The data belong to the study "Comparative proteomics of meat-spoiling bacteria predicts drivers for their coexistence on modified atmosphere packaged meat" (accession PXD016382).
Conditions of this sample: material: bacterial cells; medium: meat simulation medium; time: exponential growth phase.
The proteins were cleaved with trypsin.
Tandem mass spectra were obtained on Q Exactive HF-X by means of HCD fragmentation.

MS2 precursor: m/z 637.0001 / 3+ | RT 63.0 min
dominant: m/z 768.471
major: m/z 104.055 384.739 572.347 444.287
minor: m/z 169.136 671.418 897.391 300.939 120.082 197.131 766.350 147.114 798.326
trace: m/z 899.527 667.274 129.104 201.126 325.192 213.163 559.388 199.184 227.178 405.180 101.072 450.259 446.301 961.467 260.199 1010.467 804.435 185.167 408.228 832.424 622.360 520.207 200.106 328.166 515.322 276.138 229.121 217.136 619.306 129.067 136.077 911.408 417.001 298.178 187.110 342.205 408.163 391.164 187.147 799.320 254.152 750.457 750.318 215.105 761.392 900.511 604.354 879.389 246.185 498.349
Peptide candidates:
1. VDFQEFMIMPVGAPTVK [99%]
Mods: none; Precursor mass error: +13.6 ppm; Share of listed intensity explained: 72%; Order not fixed by the main ion series: V1-D2, F3-F6, P14-T15
Explained peaks: 101.072 -> Imm-Q; 104.055 -> Imm-M; 120.082 -> Imm-F; 129.067 -> internal-GA; 129.104 -> y1-H2O; 147.114 -> y1; 169.136 -> internal-PV-CO; 187.110 -> a2; 197.131 -> internal-PV; 201.126 -> internal-TV; 215.105 -> b2; 246.185 -> y2; 254.152 -> internal-PVG; 276.138 -> internal-FQ; 298.178 -> internal-PTV; 325.192 -> internal-PVGA; 384.739 -> y8++; 391.164 -> internal-DFQ; 405.180 -> internal-FQE; 408.163 -> internal-EFM; 444.287 -> y4; 450.259 -> y9++; 515.322 -> y5; 520.207 -> internal-DFQE; 572.347 -> y6; 671.418 -> y7; 750.457 -> y8-H2O; 766.350 -> b6; 768.471 -> y8; 879.389 -> b7-H2O; 897.391 -> b7